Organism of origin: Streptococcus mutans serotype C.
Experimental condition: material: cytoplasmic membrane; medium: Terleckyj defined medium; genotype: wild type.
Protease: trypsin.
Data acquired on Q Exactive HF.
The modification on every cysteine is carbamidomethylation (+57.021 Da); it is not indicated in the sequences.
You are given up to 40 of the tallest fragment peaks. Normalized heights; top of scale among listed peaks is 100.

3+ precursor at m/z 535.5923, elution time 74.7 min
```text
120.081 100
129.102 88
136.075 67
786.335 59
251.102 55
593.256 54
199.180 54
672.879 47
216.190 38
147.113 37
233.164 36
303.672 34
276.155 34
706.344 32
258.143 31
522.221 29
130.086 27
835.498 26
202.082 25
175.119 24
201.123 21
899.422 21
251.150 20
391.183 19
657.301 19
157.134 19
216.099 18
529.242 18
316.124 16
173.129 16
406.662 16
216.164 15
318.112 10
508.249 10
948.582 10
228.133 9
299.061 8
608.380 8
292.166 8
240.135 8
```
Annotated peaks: 147.11 [y(1)], 276.16 [y(2)], 391.18 [y(3)], 522.22 [y(4)], 593.26 [y(5)], 706.34 [y(6)], 529.24 [b(4)], 657.30 [b(5)], 786.34 [b(6)], 899.42 [b(7)], 129.10 [y(1)-H2O], 130.09 [y(1)-NH3], 258.14 [y(2)-H2O], 251.10 [a(2)], 251.15 [LH internal], 318.11 [AMD internal], 508.25 [LHQE internal], 136.08 [imm. Y]
Peptide call: DYLHQELLAMDEK, confident, 99%
Modifications: none
Formula: C70H109N17O24S
Theoretical neutral mass: 1603.7552 Da
Error: -0.1 ppm
Explained intensity: 53%
Backbone bonds with an ion: 9 of 12
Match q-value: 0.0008
Organism: Streptococcus mutans
Neutral mass: 1603.755 Da
Termini: one end was not made by the enzyme